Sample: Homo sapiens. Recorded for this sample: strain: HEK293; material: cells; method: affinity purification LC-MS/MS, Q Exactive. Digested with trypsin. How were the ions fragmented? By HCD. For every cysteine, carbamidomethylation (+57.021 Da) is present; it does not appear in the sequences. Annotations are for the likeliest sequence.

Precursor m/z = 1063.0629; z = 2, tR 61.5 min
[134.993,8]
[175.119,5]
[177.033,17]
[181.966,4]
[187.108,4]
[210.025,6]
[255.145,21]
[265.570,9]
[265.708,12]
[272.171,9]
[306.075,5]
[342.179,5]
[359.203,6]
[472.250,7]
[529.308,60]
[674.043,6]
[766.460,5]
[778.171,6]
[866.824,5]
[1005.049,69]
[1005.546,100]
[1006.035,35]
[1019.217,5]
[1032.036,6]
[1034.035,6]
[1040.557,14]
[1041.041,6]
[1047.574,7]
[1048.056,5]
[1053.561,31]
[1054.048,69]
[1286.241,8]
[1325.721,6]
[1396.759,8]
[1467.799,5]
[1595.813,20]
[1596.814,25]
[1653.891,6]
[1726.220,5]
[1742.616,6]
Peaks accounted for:
* 175.12 = y1
* 272.17 = y2
* 359.20 = y3
* 529.31 = y5
* 1325.72 = y12
* 1396.76 = y13
* 1467.80 = y14
* 1005.05 = y19++
* 472.25 = b4
* 1595.81 = b15
* 255.15 = y2-NH3
* 342.18 = y3-NH3
* 187.11 = a2
* 1053.56 = p-H2O++
* 1054.05 = p-NH3++
* 1005.55 = y19++ M+1
* 1596.81 = b15 M+1
Peptide call: DVTRGQAAVQQLQAEGLSPR selected as M+1 - strong, 90%
PTMs: none; Chemical formula: C88H150N30O31; Calculated mass: 2123.1083 Da; Intensity explained: 70%; Cleavages seen: 9 of 19; Source protein: Carbonyl reductase [NADPH] 1 (CBR1, P16152); Position in protein: 39-58; Protein's organism: Homo sapiens; Measured neutral mass: 2124.111 Da (M+1 peak); Residues whose order the peaks leave open: V2-R4, G5-Q6, V9-E15, G16-L17